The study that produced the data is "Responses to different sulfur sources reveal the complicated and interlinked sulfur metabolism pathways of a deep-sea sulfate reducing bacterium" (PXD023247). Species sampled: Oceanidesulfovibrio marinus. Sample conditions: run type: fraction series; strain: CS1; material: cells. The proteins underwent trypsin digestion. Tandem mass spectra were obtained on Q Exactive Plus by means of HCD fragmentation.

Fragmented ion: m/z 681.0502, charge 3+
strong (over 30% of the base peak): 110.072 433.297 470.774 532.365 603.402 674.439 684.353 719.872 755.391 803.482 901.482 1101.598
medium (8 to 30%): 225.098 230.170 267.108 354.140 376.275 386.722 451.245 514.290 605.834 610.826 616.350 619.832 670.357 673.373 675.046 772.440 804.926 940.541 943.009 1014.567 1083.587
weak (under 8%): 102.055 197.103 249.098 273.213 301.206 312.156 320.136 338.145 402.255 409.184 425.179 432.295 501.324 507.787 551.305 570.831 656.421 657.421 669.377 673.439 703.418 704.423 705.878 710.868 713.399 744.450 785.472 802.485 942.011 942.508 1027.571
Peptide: (+229.16)-ATVDGVELSHEAAVGK(+229.16)
Confidence: near certain, 99%
Calculated mass: 2040.1257 Da
Precursor mass error: +1.5 ppm
Intensity explained: 90%
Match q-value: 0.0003
Protein: SufD family Fe-S cluster assembly protein (DQK91_11755, A0A6P1ZIQ2)
Protein's organism: Oceanidesulfovibrio marinus
Neutral mass: 2040.129 Da
Order not shown by the fragments: none
Assigned peaks:
- y2, 433.297
- y5, 674.439
- immonium H, 110.072
- b11++, 684.353
- y4, 603.402
- y3, 532.365
- b12++, 719.872
- y6, 803.482
- b7, 901.482
- b13++, 755.391
- y7++, 470.774
- b9, 1101.598
- b4, 616.350
- b10-H2O++, 610.826
- b10++, 619.832
- b6, 772.440
- b8, 1014.567
- tag ion, 230.170
- b5, 673.373
- internal HE, 267.108
- b9-H2O, 1083.587
- y1, 376.275
- parent-H2O+++, 675.046
- b14++, 804.926
- y7, 940.541
- internal SH, 225.098
- internal SHE, 354.140
- y8++, 514.290
- immonium E, 102.055
- y8, 1027.571
- b1, 301.206
- internal SH-CO, 197.103
- y9++, 570.831
- y12++, 713.399
- y6-H2O, 785.472
- b12-H2O++, 710.868
- internal HEA, 338.145
- internal HEAA, 409.184
- internal SHEA, 425.179
- b3, 501.324
- b2, 402.255
- internal HEA-H2O, 320.136
- a6, 744.450
- internal HE-H2O, 249.098
- a1, 273.213